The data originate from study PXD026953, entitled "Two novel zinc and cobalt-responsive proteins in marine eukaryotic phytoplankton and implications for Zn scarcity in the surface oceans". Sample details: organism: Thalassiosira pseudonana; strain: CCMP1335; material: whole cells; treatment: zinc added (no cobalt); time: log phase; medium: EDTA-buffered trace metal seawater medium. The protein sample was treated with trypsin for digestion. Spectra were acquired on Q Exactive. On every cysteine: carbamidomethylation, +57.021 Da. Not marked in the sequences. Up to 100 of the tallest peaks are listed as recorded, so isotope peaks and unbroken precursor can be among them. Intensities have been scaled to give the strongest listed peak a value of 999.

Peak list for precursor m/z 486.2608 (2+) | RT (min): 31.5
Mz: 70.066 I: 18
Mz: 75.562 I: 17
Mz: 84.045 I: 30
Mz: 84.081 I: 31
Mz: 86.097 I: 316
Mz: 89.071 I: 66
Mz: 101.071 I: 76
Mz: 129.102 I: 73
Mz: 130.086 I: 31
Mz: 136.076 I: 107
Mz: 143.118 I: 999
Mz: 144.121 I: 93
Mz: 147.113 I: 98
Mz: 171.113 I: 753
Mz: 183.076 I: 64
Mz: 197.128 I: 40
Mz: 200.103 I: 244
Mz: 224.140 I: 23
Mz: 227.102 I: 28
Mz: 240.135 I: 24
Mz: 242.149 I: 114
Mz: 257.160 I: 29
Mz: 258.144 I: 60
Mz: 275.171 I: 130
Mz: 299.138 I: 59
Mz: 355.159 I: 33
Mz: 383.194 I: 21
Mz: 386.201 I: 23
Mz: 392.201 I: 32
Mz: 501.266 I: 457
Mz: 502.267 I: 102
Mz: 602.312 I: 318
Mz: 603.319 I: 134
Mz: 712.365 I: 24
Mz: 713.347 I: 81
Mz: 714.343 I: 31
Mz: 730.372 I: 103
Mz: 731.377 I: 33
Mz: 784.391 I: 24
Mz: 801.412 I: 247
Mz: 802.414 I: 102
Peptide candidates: {"GLAQTPEQK": 0.99}
Mods: none
Chemical formula: C41H70N12O15
Calculated monoisotopic mass: 970.5084 Da
Error: -1.3 ppm
Matched intensity: 91%
Cleavages seen: 6 of 8
Protein: Uncharacterized protein (THAPSDRAFT_20603, B8BSY9)
Residues: 160-168
Interpreted peaks:
- y1, 147.11
- y2, 275.17
- y4, 501.27
- y5, 602.31
- y6, 730.37
- y7, 801.41
- b2, 171.11
- b3, 242.15
- y1-H2O, 129.10
- y1-NH3, 130.09
- y2-H2O, 257.16
- y2-NH3, 258.14
- y3-H2O, 386.20
- y6-H2O, 712.37
- y6-NH3, 713.35
- y7-H2O++, 392.20
- b3-H2O, 224.14
- a2, 143.12
- int(AQ), 200.10
- int(PE), 227.10
- int(PEQ), 355.16
- imm. P, 70.07
- imm. E-H2O, 84.05
- imm. K-NH3, 84.08
- imm. L/I, 86.10
- imm. Q, 101.07
- a2 iso1, 144.12
- y4 iso1, 502.27
- y5 iso1, 603.32
- y6 iso1, 731.38
- y7 iso1, 802.41